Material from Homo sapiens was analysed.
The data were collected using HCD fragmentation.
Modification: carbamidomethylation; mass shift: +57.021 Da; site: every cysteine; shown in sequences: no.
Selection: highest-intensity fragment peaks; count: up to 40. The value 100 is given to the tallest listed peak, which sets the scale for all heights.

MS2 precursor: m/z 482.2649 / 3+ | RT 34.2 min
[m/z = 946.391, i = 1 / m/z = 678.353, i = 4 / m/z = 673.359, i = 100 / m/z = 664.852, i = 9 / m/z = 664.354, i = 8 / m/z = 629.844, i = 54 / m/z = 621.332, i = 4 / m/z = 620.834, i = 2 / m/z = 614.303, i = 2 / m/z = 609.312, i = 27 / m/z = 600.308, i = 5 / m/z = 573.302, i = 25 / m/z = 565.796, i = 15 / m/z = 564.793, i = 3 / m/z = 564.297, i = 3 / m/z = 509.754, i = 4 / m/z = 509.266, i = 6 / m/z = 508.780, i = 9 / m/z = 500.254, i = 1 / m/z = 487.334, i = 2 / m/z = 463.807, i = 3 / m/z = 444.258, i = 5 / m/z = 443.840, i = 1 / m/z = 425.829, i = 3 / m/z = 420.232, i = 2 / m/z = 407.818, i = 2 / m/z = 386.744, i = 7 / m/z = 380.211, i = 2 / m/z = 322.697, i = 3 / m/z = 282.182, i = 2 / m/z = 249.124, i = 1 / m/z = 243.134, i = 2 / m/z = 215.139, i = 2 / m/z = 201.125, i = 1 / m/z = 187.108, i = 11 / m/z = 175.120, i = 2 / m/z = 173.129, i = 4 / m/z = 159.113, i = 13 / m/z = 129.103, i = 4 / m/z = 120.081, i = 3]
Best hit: VSLEEDREALRK
Probability correct: 99%
Theoretical neutral mass: 1443.7682 Da | Precursor mass error: +3.3 ppm | Cleavages seen: 7 of 11 | Protein match: Voltage-dependent L-type calcium channel subunit beta-1 (CACNB1, Q02641) | Location: 72-83 | Protein's organism: Homo sapiens | Measured neutral mass: 1443.773 Da | Order taken from the database: R7-E8, A9-K12
Peaks accounted for: [(673.359, "y11++"), (629.844, "y10++"), (573.302, "y9++"), (159.113, "a2+"), (187.108, "b2+"), (508.780, "y8++"), (664.852, "y11-NH3++"), (664.354, "y11-H2O++"), (386.744, "y6++"), (444.258, "y7++"), (173.129, "internal-SL-CO"), (129.103, "y1-H2O+"), (621.332, "y10-NH3++"), (564.793, "y9-NH3++"), (564.297, "y9-H2O++"), (620.834, "y10-H2O++"), (282.182, "b3-H2O+"), (420.232, "y10+++"), (215.139, "internal-LE-CO"), (487.334, "y4+"), (243.134, "internal-LE"), (201.125, "internal-SL")]